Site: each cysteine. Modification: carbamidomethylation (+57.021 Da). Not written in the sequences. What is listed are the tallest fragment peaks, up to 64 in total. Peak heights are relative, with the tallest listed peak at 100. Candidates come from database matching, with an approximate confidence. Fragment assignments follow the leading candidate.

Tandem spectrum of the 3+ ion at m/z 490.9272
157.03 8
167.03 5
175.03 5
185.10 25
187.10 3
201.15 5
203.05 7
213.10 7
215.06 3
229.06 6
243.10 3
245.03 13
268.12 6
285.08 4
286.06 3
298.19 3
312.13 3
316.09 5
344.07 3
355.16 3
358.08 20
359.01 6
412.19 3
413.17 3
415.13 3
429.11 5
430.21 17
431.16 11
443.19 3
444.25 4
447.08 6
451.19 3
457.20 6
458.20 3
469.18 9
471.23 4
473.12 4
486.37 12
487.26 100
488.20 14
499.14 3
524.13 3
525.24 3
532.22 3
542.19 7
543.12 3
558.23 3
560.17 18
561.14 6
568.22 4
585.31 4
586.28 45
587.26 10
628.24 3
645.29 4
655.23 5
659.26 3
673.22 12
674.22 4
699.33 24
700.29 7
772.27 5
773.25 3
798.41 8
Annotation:
185.10 → y1 +R(+10)
430.21 → y4 +GST
487.26 → y5 +G
586.28 → y6 +V
699.33 → y7 +L
798.41 → y8 +V
203.05 → b2 +SD
316.09 → b3 +I
560.17 → b5 +DE
673.22 → b6 +I
772.27 → b7 +V
268.12 → y2-H2O
355.16 → y3-H2O
412.19 → y4-H2O
469.18 → y5-H2O
542.19 → b5-H2O
655.23 → b6-H2O
175.03 → a2
488.20 → y5 isotope
543.12 → b5-H2O isotope
561.14 → b5 isotope
587.26 → y6 isotope
674.22 → b6 isotope
700.29 → y7 isotope
Sequence: SDIDEIVLVGGSTR(+10)
P(correct): 99%
Mods: a heavy SILAC label on R14 | Calculated mass: 1469.7601 Da | Precursor mass error: -0.2 ppm | Intensity explained: 64% | Protein: Endoplasmic reticulum chaperone BiP (HSPA5, P11021) | Neutral mass: 1469.760 Da | Stretches of unproven order: S1-D2, D4-E5, G11-T13

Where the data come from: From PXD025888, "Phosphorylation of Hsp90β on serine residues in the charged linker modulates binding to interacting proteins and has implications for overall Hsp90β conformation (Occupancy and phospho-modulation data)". The biological material was derived from Homo sapiens. Instrument of acquisition: Orbitrap Fusion. Low-resolution MS/MS; allow 0.5 m/z on fragment masses.